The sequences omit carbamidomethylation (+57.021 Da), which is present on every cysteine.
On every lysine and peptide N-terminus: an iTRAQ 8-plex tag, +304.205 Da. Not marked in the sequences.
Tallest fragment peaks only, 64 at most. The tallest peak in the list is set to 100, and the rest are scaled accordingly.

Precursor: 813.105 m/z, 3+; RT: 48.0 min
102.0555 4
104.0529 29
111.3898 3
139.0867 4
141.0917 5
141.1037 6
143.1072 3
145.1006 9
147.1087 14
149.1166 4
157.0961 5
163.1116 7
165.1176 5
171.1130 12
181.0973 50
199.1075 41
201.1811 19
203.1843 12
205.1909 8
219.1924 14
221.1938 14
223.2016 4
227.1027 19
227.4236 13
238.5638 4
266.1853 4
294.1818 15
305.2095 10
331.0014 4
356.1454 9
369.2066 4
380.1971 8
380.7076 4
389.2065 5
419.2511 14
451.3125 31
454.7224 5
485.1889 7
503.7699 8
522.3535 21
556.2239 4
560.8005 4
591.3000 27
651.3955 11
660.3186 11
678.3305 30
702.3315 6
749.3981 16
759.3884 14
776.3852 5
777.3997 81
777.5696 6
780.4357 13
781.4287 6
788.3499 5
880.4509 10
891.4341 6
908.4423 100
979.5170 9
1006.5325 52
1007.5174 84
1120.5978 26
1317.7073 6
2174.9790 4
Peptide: NGDSVMVLPTIPEEEAK
Chance of being right: 0.99
PTMs: only the fixed ones; Molecular formula: C92[13C]14H177N25[15N]2O35S; Theoretical neutral mass: 2436.3032 Da; Share of listed intensity explained: 74%; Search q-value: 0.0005; Measured neutral mass: 2436.293 Da; Residues whose order the peaks leave open: G2-D3, P9-I11, P12-E13
Matched peaks: 908.4423 -> b6, 1007.5174 -> b7, 777.3997 -> b5, 1006.5325 -> y6, 181.0973 -> PT-H2O internal, 199.1075 -> PT internal, 451.3125 -> y1, 678.3305 -> b4, 104.0529 -> immonium M, 591.3000 -> b3, 1120.5978 -> b8, 522.3535 -> y2, 227.1027 -> PE internal, 419.2511 -> b1, 759.3884 -> b5-H2O, 780.4357 -> y4, 171.1130 -> PT-CO internal, 660.3186 -> b4-H2O, 651.3955 -> y3, 880.4509 -> a6, 305.2095 -> tag ion, 356.1454 -> PEE internal, 979.5170 -> a7, 503.7699 -> y6²⁺, 485.1889 -> PEEE internal, 1317.7073 -> y9, 102.0555 -> immonium E, 556.2239 -> PEEEA internal

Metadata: The sample is from Capra hircus. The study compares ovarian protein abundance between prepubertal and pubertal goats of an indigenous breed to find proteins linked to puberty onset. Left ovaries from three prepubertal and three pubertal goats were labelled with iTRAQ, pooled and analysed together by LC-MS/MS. The sample: strain: Anhui white goat; material: ovary; itraq mix: prepubertal and pubertal ovaries. Protein cleavage by trypsin. Measured on Q Exactive HF.